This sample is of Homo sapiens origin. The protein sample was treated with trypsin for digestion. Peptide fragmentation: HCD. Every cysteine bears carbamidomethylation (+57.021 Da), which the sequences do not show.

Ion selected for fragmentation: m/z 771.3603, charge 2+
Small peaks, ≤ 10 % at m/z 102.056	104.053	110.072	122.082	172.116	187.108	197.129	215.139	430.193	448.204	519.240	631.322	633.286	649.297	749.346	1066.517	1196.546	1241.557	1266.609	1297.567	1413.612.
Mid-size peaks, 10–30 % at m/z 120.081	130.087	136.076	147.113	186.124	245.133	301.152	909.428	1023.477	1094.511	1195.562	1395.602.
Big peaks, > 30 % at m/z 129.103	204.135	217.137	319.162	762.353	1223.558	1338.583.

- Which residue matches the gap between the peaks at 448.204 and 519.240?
  A residue mass of 71.037, that of alanine (A), matches the observed gap of 71.036.

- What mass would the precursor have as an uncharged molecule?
  It is 1540.706 Da, since (m/z − 1.00728) × 2 gives that value.

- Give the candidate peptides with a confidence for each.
  1) MLTERMFNAEN[Deamidated]GK (confidence 99%)

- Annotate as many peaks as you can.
  102.056 E immonium, 104.053 M immonium, 120.081 F immonium, 129.103 y1-H2O+, 130.087 y1-NH3+, 147.113 y1+, 186.124 y2-H2O+, 187.108 y2-NH3+, 197.129 LT-H2O internal, 204.135 y2+, 215.139 LT internal, 217.137 a2+, 245.133 b2+, 301.152 y3-H2O+, 319.162 y3+, 430.193 y4-H2O+, 448.204 y4+, 519.240 y5+, 631.322 b5+, 633.286 y6+, 649.297 y11++, 909.428 b7+, 1023.477 b8+, 1066.517 a9+, 1094.511 b9+, 1195.562 a10+, 1196.546 y10+, 1223.558 b10+, 1338.583 b11+, 1395.602 b12+